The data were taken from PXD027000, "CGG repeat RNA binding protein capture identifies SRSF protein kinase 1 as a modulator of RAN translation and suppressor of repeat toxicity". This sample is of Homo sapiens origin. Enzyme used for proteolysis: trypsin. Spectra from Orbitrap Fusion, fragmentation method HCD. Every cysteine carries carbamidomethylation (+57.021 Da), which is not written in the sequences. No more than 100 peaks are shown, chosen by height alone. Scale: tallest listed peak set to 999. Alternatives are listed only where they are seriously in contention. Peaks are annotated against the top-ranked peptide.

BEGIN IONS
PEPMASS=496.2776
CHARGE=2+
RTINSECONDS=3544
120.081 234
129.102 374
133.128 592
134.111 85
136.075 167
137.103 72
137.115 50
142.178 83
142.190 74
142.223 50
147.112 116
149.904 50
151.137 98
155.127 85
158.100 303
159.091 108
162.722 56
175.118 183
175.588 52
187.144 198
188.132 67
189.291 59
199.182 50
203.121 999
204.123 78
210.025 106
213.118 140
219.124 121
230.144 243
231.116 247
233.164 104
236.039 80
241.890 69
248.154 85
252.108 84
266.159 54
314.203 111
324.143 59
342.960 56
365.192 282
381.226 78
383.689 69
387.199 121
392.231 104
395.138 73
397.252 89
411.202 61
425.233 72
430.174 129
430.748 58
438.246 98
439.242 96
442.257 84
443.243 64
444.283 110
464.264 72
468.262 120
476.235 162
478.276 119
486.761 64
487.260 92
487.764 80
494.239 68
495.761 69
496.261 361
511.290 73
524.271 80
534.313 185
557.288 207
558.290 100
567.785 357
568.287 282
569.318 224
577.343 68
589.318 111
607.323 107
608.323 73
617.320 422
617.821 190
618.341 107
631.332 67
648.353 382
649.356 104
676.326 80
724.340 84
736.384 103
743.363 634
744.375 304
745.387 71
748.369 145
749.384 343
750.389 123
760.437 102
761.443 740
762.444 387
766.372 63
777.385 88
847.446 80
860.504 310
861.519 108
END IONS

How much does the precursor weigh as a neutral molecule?
It comes to 990.541 Da, via (m/z − 1.00728) × 2.

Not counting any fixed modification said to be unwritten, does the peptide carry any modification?
Yes; a heavy SILAC label on K8.

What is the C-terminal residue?
Lysine (K).

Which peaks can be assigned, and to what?
155.127 [y1 +K(+8.01)], 397.252 [y3 +LE], 534.313 [y4 +H], 648.353 [y5 +N], 761.443 [y6 +I], 381.226 [y6 2+], 860.504 [y7 +V], 231.116 [b2 +MV], 137.115 [y1-H2O], 266.159 [y2-H2O], 631.332 [y5-NH3], 203.121 [a2], 365.192 [INH internal], 464.264 [VINH internal], 478.276 [INHL internal], 494.239 [NHLE internal], 204.123 [a2 13C], 649.356 [y5 13C], 762.444 [y6 13C]

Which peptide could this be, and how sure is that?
{"MVINHLEK(+8.01)": "secure"}